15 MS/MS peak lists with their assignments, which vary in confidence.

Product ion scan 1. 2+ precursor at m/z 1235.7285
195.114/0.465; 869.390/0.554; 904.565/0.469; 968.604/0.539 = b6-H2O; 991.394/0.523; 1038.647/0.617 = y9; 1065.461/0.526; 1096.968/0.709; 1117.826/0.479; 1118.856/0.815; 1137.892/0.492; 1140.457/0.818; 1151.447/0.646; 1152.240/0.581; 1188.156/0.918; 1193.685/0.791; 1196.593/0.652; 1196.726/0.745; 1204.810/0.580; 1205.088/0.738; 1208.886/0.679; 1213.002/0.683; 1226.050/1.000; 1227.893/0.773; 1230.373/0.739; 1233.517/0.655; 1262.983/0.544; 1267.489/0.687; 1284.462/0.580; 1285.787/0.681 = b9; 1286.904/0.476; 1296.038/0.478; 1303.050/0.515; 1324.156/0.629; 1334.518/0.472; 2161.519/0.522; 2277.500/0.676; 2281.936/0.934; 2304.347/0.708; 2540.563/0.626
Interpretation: (tmt)-QVPYLRVTVM(ox)PLLTLPQTR
Confidence: 0.60
Precursor neutral mass: 2469.442 Da

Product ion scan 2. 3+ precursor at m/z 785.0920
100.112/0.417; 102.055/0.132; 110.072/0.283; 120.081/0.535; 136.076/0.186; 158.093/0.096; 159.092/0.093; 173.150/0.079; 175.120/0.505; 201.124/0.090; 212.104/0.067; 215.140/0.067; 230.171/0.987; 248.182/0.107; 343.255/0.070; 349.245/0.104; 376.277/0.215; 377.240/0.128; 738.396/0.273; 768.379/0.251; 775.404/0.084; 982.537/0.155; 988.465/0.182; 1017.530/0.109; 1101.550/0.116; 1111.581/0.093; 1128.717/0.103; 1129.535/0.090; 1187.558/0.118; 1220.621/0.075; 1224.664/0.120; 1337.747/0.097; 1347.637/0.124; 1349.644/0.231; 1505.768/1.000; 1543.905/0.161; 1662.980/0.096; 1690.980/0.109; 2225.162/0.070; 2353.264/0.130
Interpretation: unknown
Precursor neutral mass: 2352.254 Da

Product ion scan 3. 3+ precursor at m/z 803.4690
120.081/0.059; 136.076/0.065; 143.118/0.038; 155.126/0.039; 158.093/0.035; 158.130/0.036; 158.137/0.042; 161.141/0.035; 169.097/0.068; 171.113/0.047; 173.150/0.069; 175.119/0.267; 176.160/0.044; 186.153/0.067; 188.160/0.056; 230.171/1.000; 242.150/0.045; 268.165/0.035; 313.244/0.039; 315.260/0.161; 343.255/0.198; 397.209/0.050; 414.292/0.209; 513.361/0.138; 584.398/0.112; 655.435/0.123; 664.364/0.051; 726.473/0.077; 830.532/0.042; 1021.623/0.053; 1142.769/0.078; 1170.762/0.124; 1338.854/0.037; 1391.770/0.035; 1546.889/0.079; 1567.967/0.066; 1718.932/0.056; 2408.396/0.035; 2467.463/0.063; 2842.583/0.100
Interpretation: no confident match
Precursor neutral mass: 2407.385 Da

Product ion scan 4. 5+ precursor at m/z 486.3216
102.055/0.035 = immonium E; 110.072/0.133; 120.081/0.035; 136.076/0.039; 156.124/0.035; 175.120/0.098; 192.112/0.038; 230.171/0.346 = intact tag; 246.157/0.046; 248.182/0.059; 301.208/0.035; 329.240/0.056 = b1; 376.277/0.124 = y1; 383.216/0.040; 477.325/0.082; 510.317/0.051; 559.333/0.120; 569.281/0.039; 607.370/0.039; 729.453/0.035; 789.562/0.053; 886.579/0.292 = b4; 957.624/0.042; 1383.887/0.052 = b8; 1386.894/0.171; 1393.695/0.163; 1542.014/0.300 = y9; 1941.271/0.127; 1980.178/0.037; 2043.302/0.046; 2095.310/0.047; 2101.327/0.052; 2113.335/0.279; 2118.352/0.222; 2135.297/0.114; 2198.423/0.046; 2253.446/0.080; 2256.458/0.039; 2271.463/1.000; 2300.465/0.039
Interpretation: (tmt)-VK(tmt)AEDLLRK(tmt)PTIK(tmt)
Confidence: 0.50
Precursor neutral mass: 2426.572 Da

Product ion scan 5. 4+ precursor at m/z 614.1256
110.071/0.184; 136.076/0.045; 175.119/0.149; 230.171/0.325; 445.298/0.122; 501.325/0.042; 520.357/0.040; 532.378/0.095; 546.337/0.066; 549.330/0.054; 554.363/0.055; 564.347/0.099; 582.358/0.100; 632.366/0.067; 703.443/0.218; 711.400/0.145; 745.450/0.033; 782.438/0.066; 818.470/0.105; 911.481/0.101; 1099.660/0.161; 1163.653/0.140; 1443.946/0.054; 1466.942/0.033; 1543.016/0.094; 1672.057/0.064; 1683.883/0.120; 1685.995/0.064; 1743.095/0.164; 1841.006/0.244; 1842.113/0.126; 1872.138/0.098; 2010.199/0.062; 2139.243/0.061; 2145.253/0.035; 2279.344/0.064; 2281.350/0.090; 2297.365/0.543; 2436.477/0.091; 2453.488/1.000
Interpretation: unidentified
Precursor neutral mass: 2452.473 Da

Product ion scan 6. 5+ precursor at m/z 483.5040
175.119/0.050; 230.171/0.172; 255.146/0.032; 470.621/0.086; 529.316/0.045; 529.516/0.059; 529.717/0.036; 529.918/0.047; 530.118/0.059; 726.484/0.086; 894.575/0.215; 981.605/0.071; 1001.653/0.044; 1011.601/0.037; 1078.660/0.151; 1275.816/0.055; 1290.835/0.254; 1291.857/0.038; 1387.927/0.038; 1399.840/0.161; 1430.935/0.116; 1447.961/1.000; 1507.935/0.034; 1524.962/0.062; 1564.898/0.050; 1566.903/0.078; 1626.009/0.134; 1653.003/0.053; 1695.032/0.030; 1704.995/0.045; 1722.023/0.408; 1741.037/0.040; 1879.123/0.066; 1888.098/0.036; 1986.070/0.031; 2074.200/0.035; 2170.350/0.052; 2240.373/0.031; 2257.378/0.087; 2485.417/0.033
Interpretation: unidentified
Precursor neutral mass: 2412.484 Da

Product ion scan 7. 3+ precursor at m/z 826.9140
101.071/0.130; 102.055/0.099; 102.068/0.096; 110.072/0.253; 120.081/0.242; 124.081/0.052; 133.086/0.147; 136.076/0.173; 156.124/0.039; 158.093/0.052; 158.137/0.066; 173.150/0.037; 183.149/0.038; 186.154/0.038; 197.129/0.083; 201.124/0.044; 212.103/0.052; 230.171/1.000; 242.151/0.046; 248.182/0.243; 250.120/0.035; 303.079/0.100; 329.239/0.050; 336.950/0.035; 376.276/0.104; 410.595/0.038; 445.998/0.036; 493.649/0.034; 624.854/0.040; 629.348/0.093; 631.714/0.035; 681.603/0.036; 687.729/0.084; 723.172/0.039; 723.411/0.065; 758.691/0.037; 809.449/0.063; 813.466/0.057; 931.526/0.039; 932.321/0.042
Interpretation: unassigned
Precursor neutral mass: 2477.720 Da

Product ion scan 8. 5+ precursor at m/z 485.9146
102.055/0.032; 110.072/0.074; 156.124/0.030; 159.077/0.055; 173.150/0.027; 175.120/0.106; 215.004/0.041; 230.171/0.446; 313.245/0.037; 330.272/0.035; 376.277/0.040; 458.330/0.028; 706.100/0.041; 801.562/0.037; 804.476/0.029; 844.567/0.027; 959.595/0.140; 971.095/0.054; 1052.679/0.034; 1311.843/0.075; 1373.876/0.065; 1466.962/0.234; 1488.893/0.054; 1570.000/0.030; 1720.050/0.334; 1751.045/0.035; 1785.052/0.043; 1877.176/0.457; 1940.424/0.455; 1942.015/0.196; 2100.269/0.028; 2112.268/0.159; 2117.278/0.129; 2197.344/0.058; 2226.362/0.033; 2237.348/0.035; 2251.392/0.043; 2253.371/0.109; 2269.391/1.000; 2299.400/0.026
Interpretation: unassigned
Precursor neutral mass: 2424.537 Da

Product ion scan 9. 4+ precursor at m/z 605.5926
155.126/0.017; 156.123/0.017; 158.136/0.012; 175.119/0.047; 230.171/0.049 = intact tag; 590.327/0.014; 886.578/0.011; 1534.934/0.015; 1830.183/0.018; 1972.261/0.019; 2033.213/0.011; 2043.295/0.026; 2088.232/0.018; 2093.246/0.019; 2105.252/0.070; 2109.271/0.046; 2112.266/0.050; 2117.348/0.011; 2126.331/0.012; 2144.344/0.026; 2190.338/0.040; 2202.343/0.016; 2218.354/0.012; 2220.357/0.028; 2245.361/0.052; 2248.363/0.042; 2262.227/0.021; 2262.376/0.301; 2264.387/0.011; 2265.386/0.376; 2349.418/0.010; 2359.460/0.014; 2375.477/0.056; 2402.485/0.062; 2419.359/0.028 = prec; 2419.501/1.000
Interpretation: (tmt)-K(tmt)GSSATDSSK(tmt)YEDK(tmt)
Confidence: 0.60
Precursor neutral mass: 2418.341 Da

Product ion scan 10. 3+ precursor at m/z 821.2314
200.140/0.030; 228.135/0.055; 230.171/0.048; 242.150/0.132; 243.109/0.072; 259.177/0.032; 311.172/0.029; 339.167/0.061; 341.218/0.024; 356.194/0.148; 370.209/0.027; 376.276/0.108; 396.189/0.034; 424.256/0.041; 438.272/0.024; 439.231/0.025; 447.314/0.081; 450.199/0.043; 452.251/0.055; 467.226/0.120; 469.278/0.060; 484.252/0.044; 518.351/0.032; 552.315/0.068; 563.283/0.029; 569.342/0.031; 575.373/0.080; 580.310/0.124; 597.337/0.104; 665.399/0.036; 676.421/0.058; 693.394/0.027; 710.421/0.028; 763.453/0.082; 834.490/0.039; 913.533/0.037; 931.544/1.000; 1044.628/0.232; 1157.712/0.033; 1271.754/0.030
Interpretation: not identified
Precursor neutral mass: 2460.672 Da

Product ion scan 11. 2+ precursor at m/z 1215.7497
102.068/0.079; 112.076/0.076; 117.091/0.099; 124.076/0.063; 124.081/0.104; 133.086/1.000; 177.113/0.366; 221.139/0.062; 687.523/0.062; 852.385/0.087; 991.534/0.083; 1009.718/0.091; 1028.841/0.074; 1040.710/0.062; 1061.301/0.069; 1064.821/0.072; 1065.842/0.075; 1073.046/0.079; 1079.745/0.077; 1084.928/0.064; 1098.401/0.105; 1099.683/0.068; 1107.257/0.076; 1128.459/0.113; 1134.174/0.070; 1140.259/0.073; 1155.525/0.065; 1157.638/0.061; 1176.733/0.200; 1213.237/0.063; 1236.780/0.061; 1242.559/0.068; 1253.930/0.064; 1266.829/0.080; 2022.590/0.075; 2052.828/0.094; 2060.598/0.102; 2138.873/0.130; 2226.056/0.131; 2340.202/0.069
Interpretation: no reliable match
Precursor neutral mass: 2429.485 Da

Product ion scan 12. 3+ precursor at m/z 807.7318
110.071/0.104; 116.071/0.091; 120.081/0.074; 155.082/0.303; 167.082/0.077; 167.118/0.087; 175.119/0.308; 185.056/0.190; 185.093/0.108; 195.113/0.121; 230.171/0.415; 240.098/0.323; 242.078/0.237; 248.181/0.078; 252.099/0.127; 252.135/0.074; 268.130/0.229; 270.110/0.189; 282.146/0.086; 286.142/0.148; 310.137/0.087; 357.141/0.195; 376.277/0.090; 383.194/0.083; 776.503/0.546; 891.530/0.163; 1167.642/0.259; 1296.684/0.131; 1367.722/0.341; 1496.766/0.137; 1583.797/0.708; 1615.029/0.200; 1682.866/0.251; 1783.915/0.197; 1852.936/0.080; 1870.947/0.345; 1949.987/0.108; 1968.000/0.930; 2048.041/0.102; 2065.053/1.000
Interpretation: no confident match
Precursor neutral mass: 2420.174 Da

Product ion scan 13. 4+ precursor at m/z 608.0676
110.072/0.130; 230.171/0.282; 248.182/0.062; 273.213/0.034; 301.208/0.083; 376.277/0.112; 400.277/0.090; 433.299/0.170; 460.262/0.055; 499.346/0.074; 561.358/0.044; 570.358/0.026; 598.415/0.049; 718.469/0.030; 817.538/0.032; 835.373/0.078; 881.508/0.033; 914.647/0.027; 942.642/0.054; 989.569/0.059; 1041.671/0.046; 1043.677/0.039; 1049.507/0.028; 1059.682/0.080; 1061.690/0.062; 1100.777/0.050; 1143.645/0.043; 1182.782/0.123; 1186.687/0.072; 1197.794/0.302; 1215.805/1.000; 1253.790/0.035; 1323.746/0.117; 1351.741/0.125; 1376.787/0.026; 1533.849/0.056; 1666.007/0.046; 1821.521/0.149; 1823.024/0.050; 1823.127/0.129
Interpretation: none found
Precursor neutral mass: 2428.241 Da

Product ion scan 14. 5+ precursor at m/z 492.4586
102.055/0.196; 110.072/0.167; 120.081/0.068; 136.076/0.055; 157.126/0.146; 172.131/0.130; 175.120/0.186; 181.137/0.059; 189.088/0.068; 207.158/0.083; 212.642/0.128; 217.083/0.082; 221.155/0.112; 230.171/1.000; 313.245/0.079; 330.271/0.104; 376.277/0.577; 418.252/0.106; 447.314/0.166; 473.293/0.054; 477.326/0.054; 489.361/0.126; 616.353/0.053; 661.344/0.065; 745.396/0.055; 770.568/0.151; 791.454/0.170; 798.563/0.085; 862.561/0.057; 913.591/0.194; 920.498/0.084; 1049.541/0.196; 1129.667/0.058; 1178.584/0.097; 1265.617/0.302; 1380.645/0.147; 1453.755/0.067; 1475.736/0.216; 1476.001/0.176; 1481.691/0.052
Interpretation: no reliable match
Precursor neutral mass: 2457.257 Da

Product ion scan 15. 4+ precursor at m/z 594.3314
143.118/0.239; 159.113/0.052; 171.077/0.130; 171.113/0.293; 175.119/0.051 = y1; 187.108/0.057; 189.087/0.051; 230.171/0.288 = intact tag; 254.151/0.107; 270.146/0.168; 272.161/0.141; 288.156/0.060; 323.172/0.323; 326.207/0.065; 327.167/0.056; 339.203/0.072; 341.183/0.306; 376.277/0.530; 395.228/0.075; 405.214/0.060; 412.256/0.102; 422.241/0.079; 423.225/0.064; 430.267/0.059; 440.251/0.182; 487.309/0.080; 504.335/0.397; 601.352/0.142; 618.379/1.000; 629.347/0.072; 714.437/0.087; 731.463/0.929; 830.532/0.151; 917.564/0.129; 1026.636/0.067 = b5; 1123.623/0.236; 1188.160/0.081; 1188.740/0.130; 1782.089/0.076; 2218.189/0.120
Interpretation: (tmt)-NDK(tmt)PLPSATARPNTFMR
Confidence: 0.60
Precursor neutral mass: 2373.296 Da

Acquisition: The sample was prepared from Homo sapiens. The protein sample was treated with trypsin for digestion. The mass spectrometer was Q Exactive HF-X. Peaks come from MaxQuant's processed lists, in which most multiply charged fragments are given as 1+.